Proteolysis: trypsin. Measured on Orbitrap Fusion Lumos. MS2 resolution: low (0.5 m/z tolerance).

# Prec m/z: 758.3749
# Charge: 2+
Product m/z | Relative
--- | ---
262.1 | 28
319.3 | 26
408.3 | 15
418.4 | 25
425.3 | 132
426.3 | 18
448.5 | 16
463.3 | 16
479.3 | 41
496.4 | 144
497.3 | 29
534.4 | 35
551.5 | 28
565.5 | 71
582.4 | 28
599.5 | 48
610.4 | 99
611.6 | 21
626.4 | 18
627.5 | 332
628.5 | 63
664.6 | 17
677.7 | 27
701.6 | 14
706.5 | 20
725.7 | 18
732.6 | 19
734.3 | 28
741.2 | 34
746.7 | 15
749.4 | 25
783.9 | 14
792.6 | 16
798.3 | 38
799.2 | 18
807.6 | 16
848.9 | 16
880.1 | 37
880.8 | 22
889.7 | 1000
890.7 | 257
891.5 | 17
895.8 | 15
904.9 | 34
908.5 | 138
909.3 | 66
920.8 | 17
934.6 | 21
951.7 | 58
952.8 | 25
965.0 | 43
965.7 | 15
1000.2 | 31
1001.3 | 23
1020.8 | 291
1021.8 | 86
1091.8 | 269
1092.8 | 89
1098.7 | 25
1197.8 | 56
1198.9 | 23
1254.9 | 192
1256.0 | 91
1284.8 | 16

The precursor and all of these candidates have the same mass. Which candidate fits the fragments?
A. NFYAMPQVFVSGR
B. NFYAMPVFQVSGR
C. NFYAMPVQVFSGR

A

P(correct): 99%
What each peak is: [(319.3, "y3"), (418.4, "y4"), (565.5, "y5"), (889.7, "y8"), (1020.8, "y9"), (1091.8, "y10"), (1254.9, "y11"), (425.3, "b3"), (496.4, "b4"), (627.5, "b5"), (951.7, "b8"), (1098.7, "b9"), (1197.8, "b10"), (1284.8, "b11"), (479.3, "b4-NH3"), (610.4, "b5-NH3"), (706.5, "b6-H2O"), (934.6, "b8-NH3"), (599.5, "a5"), (426.3, "b3 isotope"), (497.3, "b4 isotope"), (611.6, "b5-NH3 isotope"), (628.5, "b5 isotope"), (890.7, "y8 isotope"), (952.8, "b8 isotope"), (1021.8, "y9 isotope"), (1092.8, "y10 isotope"), (1198.9, "b10 isotope"), (1256.0, "y11 isotope")]